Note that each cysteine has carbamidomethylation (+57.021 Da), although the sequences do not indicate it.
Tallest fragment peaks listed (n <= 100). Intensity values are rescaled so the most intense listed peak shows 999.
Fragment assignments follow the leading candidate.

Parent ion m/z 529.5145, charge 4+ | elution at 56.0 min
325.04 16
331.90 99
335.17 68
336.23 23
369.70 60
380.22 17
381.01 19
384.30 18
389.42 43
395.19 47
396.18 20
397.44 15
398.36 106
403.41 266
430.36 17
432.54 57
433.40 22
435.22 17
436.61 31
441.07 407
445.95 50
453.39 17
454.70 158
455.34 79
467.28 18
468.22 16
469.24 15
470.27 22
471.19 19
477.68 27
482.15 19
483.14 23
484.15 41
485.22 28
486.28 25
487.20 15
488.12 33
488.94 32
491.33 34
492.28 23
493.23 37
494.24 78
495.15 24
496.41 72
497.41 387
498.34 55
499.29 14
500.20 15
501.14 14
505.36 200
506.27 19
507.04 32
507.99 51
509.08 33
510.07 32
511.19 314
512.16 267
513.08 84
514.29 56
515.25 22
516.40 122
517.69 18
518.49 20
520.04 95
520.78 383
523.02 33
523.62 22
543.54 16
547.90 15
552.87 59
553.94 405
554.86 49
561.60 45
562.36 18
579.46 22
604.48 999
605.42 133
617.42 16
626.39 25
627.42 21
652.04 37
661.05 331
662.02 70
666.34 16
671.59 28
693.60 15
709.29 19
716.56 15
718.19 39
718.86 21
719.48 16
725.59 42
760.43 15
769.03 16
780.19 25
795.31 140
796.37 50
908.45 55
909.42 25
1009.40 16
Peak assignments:
y10²⁺	497.41
y11²⁺	553.94
y12²⁺	604.48
y12³⁺	403.41
y13²⁺	661.05
y13³⁺	441.07
b7	795.31
b7²⁺	398.36
b8	908.45
b8²⁺	454.70
b9²⁺	505.36
y7²⁺ or y10³⁺	331.90
b7 13C	796.37
b8 13C	909.42
Best candidate: AKEYSSEITIESDGKSVSGK
P(correct): 0.99
Other candidates: none in contention
Elemental formula: C89H147N23O36; Intensity explained: 49%; Backbone bonds with an ion: 4 of 19; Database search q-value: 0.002; Protein: Phosphocarrier protein HPr (ptsH, O51507); Location: 26-45; Species: Borreliella burgdorferi; Neutral mass: 2114.029 Da; Residues the ladder does not order: A1-E7, E11-K20

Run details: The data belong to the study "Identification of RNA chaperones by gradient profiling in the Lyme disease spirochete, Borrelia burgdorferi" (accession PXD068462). Organism(s): Borreliella burgdorferi. The sample: run type: fraction series; strain: B31-5A4; material: cell lysate; medium: BSK-II medium; extract: glycerol gradient 10-40% fraction; fraction: fraction 3. The proteins underwent trypsin digestion. Fragmentation: CID; instrument: LTQ Orbitrap Velos. Fragment m/z values are accurate only to about 0.5.